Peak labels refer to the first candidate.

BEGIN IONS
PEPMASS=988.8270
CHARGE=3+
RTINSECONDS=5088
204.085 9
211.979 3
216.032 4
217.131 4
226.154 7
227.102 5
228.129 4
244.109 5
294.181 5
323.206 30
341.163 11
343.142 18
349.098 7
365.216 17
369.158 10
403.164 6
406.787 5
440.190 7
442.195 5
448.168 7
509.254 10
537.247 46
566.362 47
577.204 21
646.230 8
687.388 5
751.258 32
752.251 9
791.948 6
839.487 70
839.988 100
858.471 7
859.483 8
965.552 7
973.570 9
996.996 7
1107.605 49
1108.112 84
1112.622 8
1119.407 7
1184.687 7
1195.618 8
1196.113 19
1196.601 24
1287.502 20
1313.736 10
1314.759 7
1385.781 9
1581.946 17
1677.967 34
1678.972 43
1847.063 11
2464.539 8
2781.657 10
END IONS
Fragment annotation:
y2-H2O	226.154
internal PPV	294.181
internal PPK	323.206
internal C(pam)PA	343.142
b2	349.098
internal APPV	365.216
internal C(pam)PP	369.158
internal C(pam)VE	403.164
b3	448.168
internal PPC(pam)PA	537.247
y5	566.362
b4	577.204
b5	751.258
y16++	839.487
y16++ M+1	839.988
y8	973.570
y21++	1107.605
y21++ M+1	1108.112
b8	1119.407
b10	1287.502
y12	1313.736
y16	1677.967
y16 M+1	1678.972
Candidate sequences: {"C(pam)C(pam)VEC(pam)PPC(pam)PAPPVAGPSVFLFPPKPK": "strong"}
Molecular formula: C136H210N32O34S4 | Precursor mass error: +0.7 ppm | Bonds covered: 9 of 25 | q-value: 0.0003 | Protein's organism: Homo sapiens | Neutral mass: 2963.459 Da

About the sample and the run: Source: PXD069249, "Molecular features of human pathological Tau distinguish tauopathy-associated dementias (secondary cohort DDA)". The sample derives from Homo sapiens. Pathological Tau was isolated from post-mortem brain tissue of people with different tauopathies to find disease-specific molecular features. This subset compares progressive supranuclear palsy, corticobasal degeneration and Pick's disease in one brain region (Brodmann area 39). Conditions of this sample: material: brain tissue, Brodmann area 39; extract: sarkosyl-insoluble fraction; clinical group: Pick's disease. The peptides result from digestion with trypsin. The instrument in this experiment was Q Exactive HF; ions were fragmented by HCD.